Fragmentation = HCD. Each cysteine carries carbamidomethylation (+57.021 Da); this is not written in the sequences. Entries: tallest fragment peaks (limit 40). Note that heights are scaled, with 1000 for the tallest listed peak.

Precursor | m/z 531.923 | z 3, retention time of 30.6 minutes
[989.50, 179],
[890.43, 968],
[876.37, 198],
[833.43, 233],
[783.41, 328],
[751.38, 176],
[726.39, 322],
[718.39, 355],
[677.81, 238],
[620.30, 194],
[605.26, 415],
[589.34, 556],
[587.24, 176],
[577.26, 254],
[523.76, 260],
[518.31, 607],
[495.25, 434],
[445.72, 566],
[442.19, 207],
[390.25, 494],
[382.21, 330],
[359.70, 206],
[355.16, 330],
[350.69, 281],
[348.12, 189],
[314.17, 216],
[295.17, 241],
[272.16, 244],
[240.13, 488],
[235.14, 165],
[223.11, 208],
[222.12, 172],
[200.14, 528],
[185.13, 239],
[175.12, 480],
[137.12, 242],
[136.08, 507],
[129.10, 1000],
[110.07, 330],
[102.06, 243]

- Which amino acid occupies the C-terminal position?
  Arginine (R).

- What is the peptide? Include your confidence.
  [-17.0265]-QKDSYVGDEAQSKR
How sure: almost certain, 99%
Could also be: n/a

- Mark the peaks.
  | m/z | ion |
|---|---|
| 175.12 | y1+ |
| 390.25 | y3+ |
| 518.31 | y4+ |
| 589.34 | y5+ |
| 295.17 | y5++ |
| 718.39 | y6+ |
| 359.70 | y6++ |
| 890.43 | y8+ |
| 445.72 | y8++ |
| 989.50 | y9+ |
| 495.25 | y9++ |
| 620.30 | y11++ |
| 677.81 | y12++ |
| 240.13 | b2+ |
| 355.16 | b3+ |
| 442.19 | b4+ |
| 605.26 | b5+ |
| 876.37 | b8+ |
| 350.69 | y6-H2O++ |
| 222.12 | b2-H2O+ |
| 223.11 | b2-NH3+ |
| 587.24 | b5-H2O+ |
| 577.26 | a5+ |
| 102.06 | immonium E |
| 136.08 | immonium Y |

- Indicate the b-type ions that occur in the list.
  b2, b3, b4, b5 and b8.

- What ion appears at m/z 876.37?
  mz=876.37; ion=b8+; description=the first 8 residues (QKDSYVGD), charge 1+

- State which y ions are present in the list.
  y1, y3, y4, y5, y6, y8, y9, y11 and y12.

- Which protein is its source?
  Actin, cytoplasmic 2 (ACTG1, P63261), residues 49 to 62 (shared; other genes: 5).